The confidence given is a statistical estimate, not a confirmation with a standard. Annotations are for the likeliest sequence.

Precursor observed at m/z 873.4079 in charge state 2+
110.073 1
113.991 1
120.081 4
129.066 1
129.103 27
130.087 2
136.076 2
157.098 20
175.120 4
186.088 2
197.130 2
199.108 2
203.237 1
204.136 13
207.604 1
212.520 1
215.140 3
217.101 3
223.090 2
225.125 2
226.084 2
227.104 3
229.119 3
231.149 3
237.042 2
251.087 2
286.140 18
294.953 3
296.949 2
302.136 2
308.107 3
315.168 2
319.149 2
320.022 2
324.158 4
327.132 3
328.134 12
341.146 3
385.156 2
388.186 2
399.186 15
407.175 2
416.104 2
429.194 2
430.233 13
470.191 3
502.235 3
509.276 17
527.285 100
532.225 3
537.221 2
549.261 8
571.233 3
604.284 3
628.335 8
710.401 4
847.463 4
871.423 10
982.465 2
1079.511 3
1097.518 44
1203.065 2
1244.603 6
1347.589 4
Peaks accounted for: 120.081 -> Imm-F, 129.103 -> y1-H2O, 130.087 -> y1-NH3, 199.108 -> TP internal, 204.136 -> y2, 227.104 -> PE internal, 229.119 -> b2, 308.107 -> C[Carbamidomethyl]F internal, 315.168 -> y3-H2O, 324.158 -> PPE internal, 341.146 -> PEN internal, 430.233 -> y4, 470.191 -> PENE internal, 502.235 -> b4, 509.276 -> y5-H2O, 527.285 -> y5, 549.261 -> y10(2+), 628.335 -> y6, 871.423 -> y8, 1079.511 -> y10-H2O, 1097.518 -> y10
Assignment: VELC[Carbamidomethyl]FPENETPPEGK (confidence 99%)
Theoretical neutral mass: 1744.7978 Da | Error: +2.0 ppm | Share of listed intensity explained: 63% | Backbone bonds with an ion: 8 of 14 | Protein: Serine/threonine-protein kinase ATR (ATR, Q13535) | Residues: 1980-1994 | Species: Homo sapiens | Observed mass: 1744.801 Da

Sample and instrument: Sample species: Homo sapiens. Dissociation method: HCD.